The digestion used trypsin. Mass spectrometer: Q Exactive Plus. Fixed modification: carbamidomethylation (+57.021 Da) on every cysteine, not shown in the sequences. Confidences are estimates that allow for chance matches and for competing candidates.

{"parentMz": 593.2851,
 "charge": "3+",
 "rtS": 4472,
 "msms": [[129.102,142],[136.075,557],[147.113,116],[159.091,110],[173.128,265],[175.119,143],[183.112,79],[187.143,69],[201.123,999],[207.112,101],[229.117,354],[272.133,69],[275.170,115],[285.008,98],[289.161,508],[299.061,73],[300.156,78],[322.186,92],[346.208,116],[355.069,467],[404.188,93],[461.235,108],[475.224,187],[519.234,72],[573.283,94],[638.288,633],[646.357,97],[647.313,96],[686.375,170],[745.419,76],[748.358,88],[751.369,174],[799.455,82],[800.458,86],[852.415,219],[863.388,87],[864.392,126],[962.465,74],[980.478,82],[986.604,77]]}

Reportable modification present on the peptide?
No reportable modification.

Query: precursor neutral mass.
With 1.00728 as the proton mass, (m/z − 1.00728) × 3 = 1776.833 Da.

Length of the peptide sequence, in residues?
It contains 15 residues.

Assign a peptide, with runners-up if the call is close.
DLATSFYQTLYADNR
How sure: 0.99
Lower-ranked matches: none

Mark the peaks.
immonium Y 136.08, y1 175.12, a2 201.12, b2 229.12, y2-NH3 272.13, y2 289.16, b3 300.16, y3 404.19, y4 475.22, y5 638.29, y6 751.37, y7 852.42, y8-H2O 962.47, y8 980.48
Further peaks fit a co-eluting peptide: KSLEDILLDTWDAGAK (3+, m/z 592.31): y1 147.11, y3 275.17, y4 346.21, y5 461.24, b5 573.28, y6 647.31, y7 748.36, b7 799.46, y8 863.39